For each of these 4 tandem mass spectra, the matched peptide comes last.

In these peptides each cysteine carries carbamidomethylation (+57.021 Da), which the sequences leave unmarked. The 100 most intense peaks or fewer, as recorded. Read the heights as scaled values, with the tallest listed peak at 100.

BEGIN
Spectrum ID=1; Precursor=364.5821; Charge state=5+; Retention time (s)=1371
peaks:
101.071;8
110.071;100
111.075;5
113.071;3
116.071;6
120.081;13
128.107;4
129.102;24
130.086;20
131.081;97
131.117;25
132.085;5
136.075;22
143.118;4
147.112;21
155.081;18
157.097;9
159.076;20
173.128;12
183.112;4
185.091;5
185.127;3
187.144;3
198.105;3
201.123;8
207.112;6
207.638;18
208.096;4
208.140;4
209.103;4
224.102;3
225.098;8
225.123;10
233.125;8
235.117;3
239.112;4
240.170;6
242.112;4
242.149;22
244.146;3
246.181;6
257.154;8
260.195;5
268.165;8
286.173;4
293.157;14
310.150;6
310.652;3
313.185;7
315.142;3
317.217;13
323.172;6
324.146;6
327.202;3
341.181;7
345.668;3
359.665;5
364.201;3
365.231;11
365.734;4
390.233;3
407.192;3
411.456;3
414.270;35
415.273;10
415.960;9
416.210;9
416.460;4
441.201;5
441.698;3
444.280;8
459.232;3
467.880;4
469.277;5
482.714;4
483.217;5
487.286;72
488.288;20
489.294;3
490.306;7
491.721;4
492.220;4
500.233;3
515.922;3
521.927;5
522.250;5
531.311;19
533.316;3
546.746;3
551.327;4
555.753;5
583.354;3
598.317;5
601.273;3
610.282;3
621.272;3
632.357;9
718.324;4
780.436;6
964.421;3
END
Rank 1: SAPSTHSHAYTQHPGIK
Match probability: 0.99
Modified residues: none
Intensity explained: 44%
Assignments: y1 (147.11) | y2 (260.20) | y3 (317.22) | y4 (414.27) | y4(2+) (207.64) | y5 (551.33) | y7 (780.44) | y12(3+) (459.23) | y14(3+) (521.93) | b2 (159.08) | y1-H2O (129.10) | y1-NH3 (130.09) | a2 (131.08) | int(PGI) (268.17) | imm Q (101.07) | imm H (110.07) | imm Y (136.08) | imm H isotope (111.08) | a2 isotope (132.09) | y4(2+) isotope (208.14) | y4 isotope (415.27)

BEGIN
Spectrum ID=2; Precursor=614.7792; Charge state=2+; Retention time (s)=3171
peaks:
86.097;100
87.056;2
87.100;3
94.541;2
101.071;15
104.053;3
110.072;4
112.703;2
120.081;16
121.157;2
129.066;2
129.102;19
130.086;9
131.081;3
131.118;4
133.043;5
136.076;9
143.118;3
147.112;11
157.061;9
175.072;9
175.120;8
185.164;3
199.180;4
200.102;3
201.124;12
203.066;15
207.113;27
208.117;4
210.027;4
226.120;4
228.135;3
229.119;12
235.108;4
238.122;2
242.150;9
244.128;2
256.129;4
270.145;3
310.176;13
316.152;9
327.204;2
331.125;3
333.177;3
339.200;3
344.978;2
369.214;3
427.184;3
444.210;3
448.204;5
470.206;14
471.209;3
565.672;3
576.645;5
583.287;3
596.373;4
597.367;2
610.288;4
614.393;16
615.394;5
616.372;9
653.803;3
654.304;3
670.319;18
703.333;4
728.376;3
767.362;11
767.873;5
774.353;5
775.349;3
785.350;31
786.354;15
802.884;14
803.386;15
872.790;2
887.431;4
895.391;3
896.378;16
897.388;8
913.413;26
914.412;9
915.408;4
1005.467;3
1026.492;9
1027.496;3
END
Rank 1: SDIQDSLCYK
Match probability: 0.99
Modified residues: only the fixed ones
Intensity explained: 62%
Assignments: y1 (147.11) | y2 (310.18) | y3 (470.21) | y4 (583.29) | y5 (670.32) | y6 (785.35) | y7 (913.41) | y8 (1026.49) | b2 (203.07) | b3 (316.15) | b4 (444.21) | y1-H2O (129.10) | y1-NH3 (130.09) | y7-H2O (895.39) | y7-NH3 (896.38) | y7-H2O(2+) (448.20) | b4-NH3 (427.18) | a2 (175.07) | int(SL) (201.12) | int(DI) (229.12) | int(IQ) (242.15) | int(QDS) (331.13) | imm L/I (86.10) | imm Q (101.07) | imm C(cam) (133.04) | imm Y (136.08) | imm L/I isotope (87.10) | y3 isotope (471.21) | y6 isotope (786.35) | y7-NH3 isotope (897.39) | y7 isotope (914.41) | y7 2nd isotope (915.41) | y8 isotope (1027.50)

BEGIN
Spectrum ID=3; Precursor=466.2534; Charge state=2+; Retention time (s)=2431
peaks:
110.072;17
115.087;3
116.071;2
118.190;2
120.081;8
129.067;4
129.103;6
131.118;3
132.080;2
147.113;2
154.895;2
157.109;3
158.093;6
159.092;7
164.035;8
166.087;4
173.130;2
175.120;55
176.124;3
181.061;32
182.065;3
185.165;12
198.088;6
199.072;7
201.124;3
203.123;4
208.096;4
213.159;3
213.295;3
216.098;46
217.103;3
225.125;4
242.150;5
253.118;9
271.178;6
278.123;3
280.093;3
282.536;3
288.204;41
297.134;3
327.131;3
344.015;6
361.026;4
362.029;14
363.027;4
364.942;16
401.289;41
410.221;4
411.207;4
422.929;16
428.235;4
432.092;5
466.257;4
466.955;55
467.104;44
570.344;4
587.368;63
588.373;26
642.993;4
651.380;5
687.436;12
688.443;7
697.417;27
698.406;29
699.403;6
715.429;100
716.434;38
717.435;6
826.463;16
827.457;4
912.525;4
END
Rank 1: SQQWLLR selected as M+1
Match probability: 0.85
Modified residues: none
Intensity explained: 56%
Assignments: y1 (175.12) | y2 (288.20) | y3 (401.29) | y4 (587.37) | y5 (715.43) | b2 (216.10) | y1-H2O (157.11) | y1-NH3 (158.09) | y2-NH3 (271.18) | y4-NH3 (570.34) | y5-NH3 (698.41) | y6-NH3 (826.46) | b2-H2O (198.09) | b2-NH3 (199.07) | b3-NH3 (327.13) | imm W (159.09) | y1 isotope (176.12) | b2 isotope (217.10) | y4 isotope (588.37) | y5-NH3 isotope (699.40) | y5 isotope (716.43) | y5 2nd isotope (717.44)

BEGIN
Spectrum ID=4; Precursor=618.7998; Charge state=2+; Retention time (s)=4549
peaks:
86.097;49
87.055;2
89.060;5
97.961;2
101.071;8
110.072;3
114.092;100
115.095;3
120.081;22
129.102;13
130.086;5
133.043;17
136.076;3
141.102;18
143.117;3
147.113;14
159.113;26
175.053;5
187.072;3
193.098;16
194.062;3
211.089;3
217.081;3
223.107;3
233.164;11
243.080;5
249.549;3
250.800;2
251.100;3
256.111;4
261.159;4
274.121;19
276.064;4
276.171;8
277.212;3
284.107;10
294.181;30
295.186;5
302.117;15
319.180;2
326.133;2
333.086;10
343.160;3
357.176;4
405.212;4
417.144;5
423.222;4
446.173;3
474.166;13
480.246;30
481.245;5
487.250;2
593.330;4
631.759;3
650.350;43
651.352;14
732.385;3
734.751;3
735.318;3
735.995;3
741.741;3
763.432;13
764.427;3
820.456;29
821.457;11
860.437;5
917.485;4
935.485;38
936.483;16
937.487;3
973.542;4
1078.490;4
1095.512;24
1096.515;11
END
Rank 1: (carb)-VCNGIGIGEFK
Match probability: 0.90
Modified residues: carbamylation on the N-terminus
Intensity explained: 41%
Assignments: y1 (147.11) | y2 (294.18) | y3 (423.22) | y4 (480.25) | y5 (593.33) | y6 (650.35) | y7 (763.43) | y8 (820.46) | y1-H2O (129.10) | y1-NH3 (130.09) | y2-H2O (276.17) | y3-H2O (405.21) | int(GIGE) (357.18) | imm L/I (86.10) | imm N (87.06) | imm F (120.08) | imm C(cam) (133.04) | y2 isotope (295.19) | y6 isotope (651.35) | y8 isotope (821.46)

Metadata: The sample was sourced from Homo sapiens. The peptides come from proteins digested with trypsin. Ion dissociation was performed by HCD.